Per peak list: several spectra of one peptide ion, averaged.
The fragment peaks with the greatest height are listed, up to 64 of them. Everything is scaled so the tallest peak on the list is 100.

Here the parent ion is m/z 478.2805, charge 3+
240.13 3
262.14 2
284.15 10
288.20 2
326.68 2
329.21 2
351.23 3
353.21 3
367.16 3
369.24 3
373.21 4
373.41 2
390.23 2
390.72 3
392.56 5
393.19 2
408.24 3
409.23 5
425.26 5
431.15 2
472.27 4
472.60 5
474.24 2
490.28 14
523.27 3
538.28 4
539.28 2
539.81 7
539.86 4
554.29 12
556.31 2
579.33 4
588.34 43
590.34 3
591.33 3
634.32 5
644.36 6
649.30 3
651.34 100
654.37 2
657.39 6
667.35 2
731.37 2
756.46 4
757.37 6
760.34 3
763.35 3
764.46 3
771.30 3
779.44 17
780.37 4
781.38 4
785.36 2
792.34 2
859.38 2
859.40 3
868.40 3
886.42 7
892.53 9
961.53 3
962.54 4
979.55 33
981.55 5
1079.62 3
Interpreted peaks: [(240.13, "b2-H2O"), (262.14, "b5-H2O(2+)"), (284.15, "internal-PVS"), (288.20, "y2"), (329.21, "internal-SLK"), (390.23, "y6(2+)"), (392.56, "y10(3+)"), (425.26, "y3"), (472.27, "precursor-H2O(3+)"), (472.60, "precursor-NH3(3+)"), (490.28, "y8(2+)"), (539.81, "y9(2+)"), (554.29, "y4"), (579.33, "y10-H2O(2+)"), (588.34, "y10(2+)"), (634.32, "y5-NH3"), (651.34, "y5"), (654.37, "b6"), (764.46, "b7-H2O"), (779.44, "y6"), (892.53, "y7"), (961.53, "y8-H2O"), (962.54, "y8-NH3"), (979.55, "y8")]
Shortlist:
1. EKPVSLKPEHIR [99%]
PTMs: none | Monoisotopic mass: 1431.8198 Da | Explained intensity: 70% | Residues the ladder does not order: E1-K2, I11-R12

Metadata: Organism of origin: Zea mays. The technique used to fragment the peptides was CID.